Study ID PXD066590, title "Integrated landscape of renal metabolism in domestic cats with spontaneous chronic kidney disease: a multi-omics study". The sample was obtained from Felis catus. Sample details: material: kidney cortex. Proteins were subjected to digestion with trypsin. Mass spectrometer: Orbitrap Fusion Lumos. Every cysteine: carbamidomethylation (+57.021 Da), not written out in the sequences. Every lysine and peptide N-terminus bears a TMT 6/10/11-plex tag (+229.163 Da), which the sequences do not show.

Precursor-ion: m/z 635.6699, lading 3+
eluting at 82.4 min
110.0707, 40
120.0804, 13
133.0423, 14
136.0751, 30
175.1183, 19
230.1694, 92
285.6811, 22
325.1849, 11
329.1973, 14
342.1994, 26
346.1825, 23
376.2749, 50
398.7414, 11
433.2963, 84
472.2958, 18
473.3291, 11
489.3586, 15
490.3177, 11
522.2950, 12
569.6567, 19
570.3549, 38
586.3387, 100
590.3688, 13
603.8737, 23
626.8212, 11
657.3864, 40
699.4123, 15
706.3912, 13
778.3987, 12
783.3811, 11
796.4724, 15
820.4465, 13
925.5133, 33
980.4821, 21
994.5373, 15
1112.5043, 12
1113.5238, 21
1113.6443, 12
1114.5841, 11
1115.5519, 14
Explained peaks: 376.2749 -> y1, 433.2963 -> y2, 570.3549 -> y3, 285.6811 -> y3^2, 657.3864 -> y4, 329.1973 -> y4^2, 820.4465 -> y5, 980.4821 -> y6, 472.2958 -> b2, 586.3387 -> b3, 796.4724 -> b5, 925.5133 -> b6, 325.1849 -> internal-NPL, 110.0707 -> H immonium, 133.0423 -> C(cam) immonium, 136.0751 -> Y immonium, 230.1694 -> whole tag
Possible sequences: {"LENPLECYSHGK": "99%"}
Modifications: only the fixed ones; Formula: C78[13C]8H135N19[15N]2O25S; Monoisotopic mass: 1903.9868 Da; Intensity explained: 65%; Bonds covered: 9 of 11; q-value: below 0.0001; From protein: Albumin domain-containing protein (LOC101095098, A0ABI7XF01); Protein positions: 390-401; Taxon: Felis catus; Measured neutral mass: 1903.988 Da